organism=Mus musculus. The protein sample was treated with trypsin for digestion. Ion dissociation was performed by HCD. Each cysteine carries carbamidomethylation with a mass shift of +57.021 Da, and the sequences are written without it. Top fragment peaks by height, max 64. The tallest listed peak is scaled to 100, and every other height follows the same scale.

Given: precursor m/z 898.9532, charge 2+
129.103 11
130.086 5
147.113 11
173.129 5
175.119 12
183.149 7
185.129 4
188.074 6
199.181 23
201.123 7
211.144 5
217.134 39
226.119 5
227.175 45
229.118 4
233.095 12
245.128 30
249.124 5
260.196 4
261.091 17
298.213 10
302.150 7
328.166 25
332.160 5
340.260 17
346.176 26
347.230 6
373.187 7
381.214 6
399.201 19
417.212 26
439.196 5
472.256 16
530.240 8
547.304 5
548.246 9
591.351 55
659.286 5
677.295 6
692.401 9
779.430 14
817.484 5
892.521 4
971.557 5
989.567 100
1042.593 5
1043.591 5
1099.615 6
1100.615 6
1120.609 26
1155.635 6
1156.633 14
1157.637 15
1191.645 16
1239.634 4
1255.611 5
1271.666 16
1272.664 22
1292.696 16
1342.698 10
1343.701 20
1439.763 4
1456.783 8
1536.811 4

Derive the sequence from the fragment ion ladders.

The neutral mass is 1795.892 Da for the 2+ precursor at m/z 898.9532.

In the y series, reading runs from the C-terminus and begins at water plus a proton (19.018):
y1 147.113: +128.095 = K
y2 260.196: +113.083 = L/I
y3 347.230: +87.034 = S
y5 591.351: +244.121 = possibly F + P, or L/I + M (order not shown)
y6 692.401: +101.050 = T
y7 779.430: +87.029 = S
y8 892.521: +113.091 = L/I
y9 989.567: +97.046 = P
y10 1120.609: +131.042 = M
y11 1191.645: +71.036 = A
y12 1292.696: +101.051 = T
y13 1439.763: +147.067 = F
y14 1536.811: +97.048 = P
From the end of the y ladder to the whole peptide (MH+): 260.09 = possibly E + M (order not shown)

b-ion ladder, read starting at the N-terminus, from a single proton (1.007):
b2 261.091: +260.084 = possibly E + M (order not shown)
b? 677.295: +416.204 = a gap (residues unknown)

These singly charged ions give only part of the sequence: [gap 260.084]PFTAMPLST[gap 244.121]SLK. Any L could be I.

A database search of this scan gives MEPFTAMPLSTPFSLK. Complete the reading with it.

260.084 = ME (calculated 260.083)
244.121 = PF (calculated 244.121)
Peptide mass: 1795.889 Da (calculated).

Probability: 0.99
Fragment annotation:
989.57  y9
591.35  y5
417.21  PFTA internal
346.18  PFT internal
1120.61  y10
328.17  PFT-H2O internal
261.09  b2
1191.65  y11
1292.70  y12
779.43  y7
233.10  a2
129.10  y1-H2O
147.11  y1
692.40  y6
347.23  y3
677.30  b6
130.09  y1-NH3
971.56  y9-H2O
659.29  b6-H2O
332.16  PFS internal
892.52  y8
1439.76  y13
260.20  y2
1536.81  y14